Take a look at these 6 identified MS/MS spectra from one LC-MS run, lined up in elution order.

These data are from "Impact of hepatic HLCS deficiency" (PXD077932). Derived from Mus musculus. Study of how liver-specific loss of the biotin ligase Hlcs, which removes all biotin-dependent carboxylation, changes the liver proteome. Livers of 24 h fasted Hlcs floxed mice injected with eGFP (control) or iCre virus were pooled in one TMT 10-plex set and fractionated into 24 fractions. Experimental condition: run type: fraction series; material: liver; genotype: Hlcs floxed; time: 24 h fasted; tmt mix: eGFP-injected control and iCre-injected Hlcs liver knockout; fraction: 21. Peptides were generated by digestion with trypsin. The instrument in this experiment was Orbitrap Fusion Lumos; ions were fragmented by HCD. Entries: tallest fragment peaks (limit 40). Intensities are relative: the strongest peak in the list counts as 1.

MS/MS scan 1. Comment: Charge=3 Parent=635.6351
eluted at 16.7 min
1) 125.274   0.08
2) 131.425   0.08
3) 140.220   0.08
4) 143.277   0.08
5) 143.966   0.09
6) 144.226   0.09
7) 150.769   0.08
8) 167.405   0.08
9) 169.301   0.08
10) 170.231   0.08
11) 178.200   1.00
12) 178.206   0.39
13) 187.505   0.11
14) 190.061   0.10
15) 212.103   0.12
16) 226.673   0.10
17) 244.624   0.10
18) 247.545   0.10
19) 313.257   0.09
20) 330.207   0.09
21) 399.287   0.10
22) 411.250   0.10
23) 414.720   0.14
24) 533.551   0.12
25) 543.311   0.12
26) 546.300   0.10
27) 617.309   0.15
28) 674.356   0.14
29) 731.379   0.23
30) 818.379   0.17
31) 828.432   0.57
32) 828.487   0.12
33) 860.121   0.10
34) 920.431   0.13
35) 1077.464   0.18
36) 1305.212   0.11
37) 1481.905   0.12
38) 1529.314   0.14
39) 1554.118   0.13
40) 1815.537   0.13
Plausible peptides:
1. [+229.1629]-GSGGESGGDGSPGGAGATAAR: very likely, 90%
PTMs: a TMT 6/10/11-plex tag on the N-terminus
Residues whose order the peaks leave open: G1-E5, S6-G8, D9-S11, G14-A15, G16-R21
Assignments: y6 546.300, y8 674.356, y9 731.379, y10 828.432, y10^2 414.720, b5 617.309, b8 818.379, b11 1077.464, int PGG 212.103

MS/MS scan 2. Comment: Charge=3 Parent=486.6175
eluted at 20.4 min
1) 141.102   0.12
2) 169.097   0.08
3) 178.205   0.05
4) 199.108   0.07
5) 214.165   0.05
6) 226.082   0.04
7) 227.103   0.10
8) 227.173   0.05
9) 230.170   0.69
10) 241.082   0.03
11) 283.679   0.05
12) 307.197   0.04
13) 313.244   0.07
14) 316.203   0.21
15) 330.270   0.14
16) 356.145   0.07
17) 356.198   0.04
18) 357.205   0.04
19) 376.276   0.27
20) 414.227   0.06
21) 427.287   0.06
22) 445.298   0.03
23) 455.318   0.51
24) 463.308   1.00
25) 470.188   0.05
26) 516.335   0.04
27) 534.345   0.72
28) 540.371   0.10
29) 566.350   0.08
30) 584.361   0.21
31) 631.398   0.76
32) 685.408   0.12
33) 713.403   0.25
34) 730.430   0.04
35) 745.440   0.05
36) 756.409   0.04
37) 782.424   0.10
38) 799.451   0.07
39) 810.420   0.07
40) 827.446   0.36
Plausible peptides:
1. K[+229.1629]PEENPASK[+229.1629]: very likely, 95%
PTMs: a TMT 6/10/11-plex tag on K1 and a TMT 6/10/11-plex tag on K9
Residues whose order the peaks leave open: K1-P2
Assignments: y1 376.276, y2 463.308, y3 534.345, y4 631.398, y4^2 316.203, y5 745.440, b2 455.318, b3 584.361, b4 713.403, b4^2 357.205, b5 827.446, b5^2 414.227, y2-18 445.298, y3-18 516.335, y4-18^2 307.197, b3-18 566.350, b3-18^2 283.679, b5-17 810.420, a1 330.270, a4 685.408, a5 799.451, int PA-28 141.102, int PA 169.097, int PE-28 199.108, int PE 227.103, int PEE 356.145, int PEEN 470.188, intact tag 230.170

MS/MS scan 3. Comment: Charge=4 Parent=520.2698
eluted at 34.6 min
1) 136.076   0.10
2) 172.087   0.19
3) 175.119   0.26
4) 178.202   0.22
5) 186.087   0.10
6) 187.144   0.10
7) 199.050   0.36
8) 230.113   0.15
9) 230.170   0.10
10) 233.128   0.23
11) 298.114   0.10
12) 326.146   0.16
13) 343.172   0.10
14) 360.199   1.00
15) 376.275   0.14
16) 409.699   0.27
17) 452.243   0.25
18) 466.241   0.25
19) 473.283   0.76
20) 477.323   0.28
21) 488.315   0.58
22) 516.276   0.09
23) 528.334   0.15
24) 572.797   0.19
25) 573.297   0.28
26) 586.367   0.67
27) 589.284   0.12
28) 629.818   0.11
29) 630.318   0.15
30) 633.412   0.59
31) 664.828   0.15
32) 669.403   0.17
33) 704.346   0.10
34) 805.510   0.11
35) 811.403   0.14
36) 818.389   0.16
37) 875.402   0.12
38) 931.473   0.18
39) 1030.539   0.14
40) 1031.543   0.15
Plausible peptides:
1. GATLSHHNIVNNSM[+15.9949]LIGQR: near certain, 99%
PTMs: oxidation on M14
Residues whose order the peaks leave open: G1-T3, L4-H7, S13-M14, G17-Q18
Assignments: y1 175.119, y3 360.199, y4 473.283, y5 586.367, b3 230.113, b7 704.346, b8 818.389, b8^2 409.699, b9 931.473, b9^2 466.241, b10 1030.539, b11^2 572.797, b12^2 629.818, y3-17 343.172, y6-64 669.403, int GQ 186.087, b12^2 M+1 630.318, b10 M+1 1031.543

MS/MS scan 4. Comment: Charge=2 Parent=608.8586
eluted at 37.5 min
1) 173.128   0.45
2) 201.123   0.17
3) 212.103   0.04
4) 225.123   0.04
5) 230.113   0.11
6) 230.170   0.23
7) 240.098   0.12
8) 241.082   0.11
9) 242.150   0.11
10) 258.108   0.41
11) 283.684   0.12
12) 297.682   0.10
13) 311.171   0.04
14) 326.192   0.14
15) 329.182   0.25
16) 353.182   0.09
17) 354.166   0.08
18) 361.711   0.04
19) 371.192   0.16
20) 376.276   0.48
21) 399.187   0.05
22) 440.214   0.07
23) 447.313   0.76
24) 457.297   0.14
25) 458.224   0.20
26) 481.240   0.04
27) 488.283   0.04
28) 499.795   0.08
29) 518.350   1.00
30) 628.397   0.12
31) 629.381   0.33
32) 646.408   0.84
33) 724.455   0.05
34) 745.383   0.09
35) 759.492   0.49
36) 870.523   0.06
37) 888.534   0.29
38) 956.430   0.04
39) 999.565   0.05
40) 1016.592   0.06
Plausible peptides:
1. SIQELQAAK[+229.1629]: near certain, 99%
PTMs: a TMT 6/10/11-plex tag on K9
Residues whose order the peaks leave open: S1-I2
Assignments: y1 376.276, y2 447.313, y3 518.350, y4 646.408, y5 759.492, y6 888.534, y7 1016.592, b2 201.123, b3 329.182, b4 458.224, y4-18 628.397, y4-17 629.381, y6-18 870.523, y7-17 999.565, y7-18^2 499.795, b3-18 311.171, b4-18 440.214, a2 173.128, int QE-28 230.113, int QE-18 240.098, int IQ 242.150, int QE 258.108, int IQE-18 353.182, int IQE 371.192, intact tag 230.170

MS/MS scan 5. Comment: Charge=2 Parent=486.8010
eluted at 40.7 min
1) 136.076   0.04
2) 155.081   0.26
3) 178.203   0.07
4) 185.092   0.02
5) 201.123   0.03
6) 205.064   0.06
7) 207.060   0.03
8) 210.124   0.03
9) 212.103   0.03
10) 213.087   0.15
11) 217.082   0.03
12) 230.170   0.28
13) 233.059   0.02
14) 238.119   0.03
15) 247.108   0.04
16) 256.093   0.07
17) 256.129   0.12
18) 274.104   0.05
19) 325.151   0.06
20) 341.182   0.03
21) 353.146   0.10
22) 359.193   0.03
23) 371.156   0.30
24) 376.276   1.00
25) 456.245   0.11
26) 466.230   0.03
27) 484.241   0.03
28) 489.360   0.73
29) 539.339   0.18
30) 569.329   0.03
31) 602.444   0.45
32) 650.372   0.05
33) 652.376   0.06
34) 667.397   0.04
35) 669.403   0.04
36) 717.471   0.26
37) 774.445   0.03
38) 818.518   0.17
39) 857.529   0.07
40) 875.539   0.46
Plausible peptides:
1. PGTDLLK[+229.1629]: near certain, 99%
PTMs: a TMT 6/10/11-plex tag on K7
Residues whose order the peaks leave open: none
Assignments: y1 376.276, y2 489.360, y3 602.444, y4 717.471, y5 818.518, y6 875.539, b2 155.081, b3 256.129, b4 371.156, b5 484.241, y6-18 857.529, b3-18 238.119, b4-18 353.146, b5-18 466.230, a5 456.245, int TD 217.082, int GTD-18 256.093, int GTD 274.104, intact tag 230.170

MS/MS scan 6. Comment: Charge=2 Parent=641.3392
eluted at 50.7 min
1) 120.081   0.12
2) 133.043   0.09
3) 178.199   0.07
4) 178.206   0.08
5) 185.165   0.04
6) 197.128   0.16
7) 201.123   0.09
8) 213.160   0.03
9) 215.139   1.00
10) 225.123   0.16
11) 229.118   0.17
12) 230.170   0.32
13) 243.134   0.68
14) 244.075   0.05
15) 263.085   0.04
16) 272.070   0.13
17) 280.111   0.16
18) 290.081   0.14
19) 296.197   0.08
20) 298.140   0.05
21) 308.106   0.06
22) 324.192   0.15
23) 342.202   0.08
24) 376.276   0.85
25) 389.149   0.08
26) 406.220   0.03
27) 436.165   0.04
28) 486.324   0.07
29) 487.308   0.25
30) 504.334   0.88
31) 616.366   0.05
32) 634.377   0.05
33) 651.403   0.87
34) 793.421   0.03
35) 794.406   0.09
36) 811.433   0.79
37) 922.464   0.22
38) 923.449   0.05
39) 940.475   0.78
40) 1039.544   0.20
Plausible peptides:
1. ELVEC[+57.0215]FQK[+229.1629]: near certain, 99%
PTMs: carbamidomethylation on C5 and a TMT 6/10/11-plex tag on K8
Residues whose order the peaks leave open: E1-L2
Assignments: y1 376.276, y2 504.334, y3 651.403, y4 811.433, y4^2 406.220, y5 940.475, y6 1039.544, b2 243.134, b3 342.202, y2-18 486.324, y2-17 487.308, y3-17 634.377, y4-18 793.421, y4-17 794.406, y5-18 922.464, y5-17 923.449, b2-18 225.123, b3-18 324.192, a2 215.139, int LV-28 185.165, int VE-28 201.123, int LV 213.160, int VE 229.118, int EC[+57.0215]-18 272.070, int C[+57.0215]F-28 280.111, int EC[+57.0215] 290.081, int C[+57.0215]F 308.106, int VEC[+57.0215] 389.149, int C[+57.0215]FQ 436.165, Imm-F 120.081, Imm-C(cam) 133.043, intact tag 230.170